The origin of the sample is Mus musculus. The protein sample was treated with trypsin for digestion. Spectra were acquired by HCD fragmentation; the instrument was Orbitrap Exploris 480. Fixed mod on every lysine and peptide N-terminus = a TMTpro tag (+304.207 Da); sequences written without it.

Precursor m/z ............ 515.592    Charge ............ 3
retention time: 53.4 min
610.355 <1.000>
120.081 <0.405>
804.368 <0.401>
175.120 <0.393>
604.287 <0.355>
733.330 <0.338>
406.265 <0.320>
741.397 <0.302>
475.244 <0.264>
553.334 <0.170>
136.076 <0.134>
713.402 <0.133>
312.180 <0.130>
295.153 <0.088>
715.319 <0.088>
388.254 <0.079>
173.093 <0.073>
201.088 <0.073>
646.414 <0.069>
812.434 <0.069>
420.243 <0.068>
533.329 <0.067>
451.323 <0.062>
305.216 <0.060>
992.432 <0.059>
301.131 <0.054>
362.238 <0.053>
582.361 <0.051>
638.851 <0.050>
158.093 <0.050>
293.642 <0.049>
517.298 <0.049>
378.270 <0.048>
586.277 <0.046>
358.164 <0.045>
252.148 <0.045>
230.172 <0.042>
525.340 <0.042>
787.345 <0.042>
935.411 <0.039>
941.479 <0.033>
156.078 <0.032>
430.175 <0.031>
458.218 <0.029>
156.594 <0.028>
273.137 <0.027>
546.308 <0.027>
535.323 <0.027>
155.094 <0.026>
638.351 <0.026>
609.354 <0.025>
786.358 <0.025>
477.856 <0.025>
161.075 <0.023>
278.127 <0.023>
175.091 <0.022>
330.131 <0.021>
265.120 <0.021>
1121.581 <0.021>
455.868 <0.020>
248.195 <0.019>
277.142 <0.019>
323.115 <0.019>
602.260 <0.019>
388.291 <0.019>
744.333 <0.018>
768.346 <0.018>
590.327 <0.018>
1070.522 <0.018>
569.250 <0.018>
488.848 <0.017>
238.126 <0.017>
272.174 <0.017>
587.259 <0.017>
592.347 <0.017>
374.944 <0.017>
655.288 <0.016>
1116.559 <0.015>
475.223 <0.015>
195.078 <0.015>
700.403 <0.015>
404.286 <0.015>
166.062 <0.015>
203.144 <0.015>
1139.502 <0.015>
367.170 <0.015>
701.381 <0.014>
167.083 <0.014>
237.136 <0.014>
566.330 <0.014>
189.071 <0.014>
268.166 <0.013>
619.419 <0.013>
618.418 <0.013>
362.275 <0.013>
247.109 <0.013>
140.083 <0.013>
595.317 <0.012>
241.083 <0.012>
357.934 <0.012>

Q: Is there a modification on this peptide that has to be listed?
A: No, there is none to report.

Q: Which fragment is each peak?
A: 120.081 imm F, 136.076 imm Y, 156.594 y2²⁺, 158.093 y1-NH3, 161.075 GM-CO internal, 173.093 AE-CO internal, 175.120 y1, 189.071 GM internal, 201.088 AE internal, 238.126 y3²⁺, 273.137 YH-CO internal, 293.642 y4-H2O²⁺, 295.153 y2-NH3, 301.131 YH internal, 305.216 cleaved tag, 312.180 y2, 330.131 AEE internal, 358.164 y5-H2O²⁺, 367.170 y5²⁺, 378.270 a1, 406.265 b1, 430.175 EYH internal, 458.218 y3-NH3, 475.244 y3, 525.340 a2, 535.323 b2-H2O, 553.334 b2, 582.361 a3, 586.277 y4-H2O, 587.259 y4-NH3, 592.347 b3-H2O, 604.287 y4, 610.355 b3, 713.402 a4, 715.319 y5-H2O, 733.330 y5, 741.397 b4, 786.358 y6-H2O, 787.345 y6-NH3, 804.368 y6, 812.434 b5, 935.411 y7, 941.479 b6, 992.432 y8, 1070.522 b7, 1139.502 y9

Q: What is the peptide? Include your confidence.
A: TFGMAEEYHR
How sure: 99%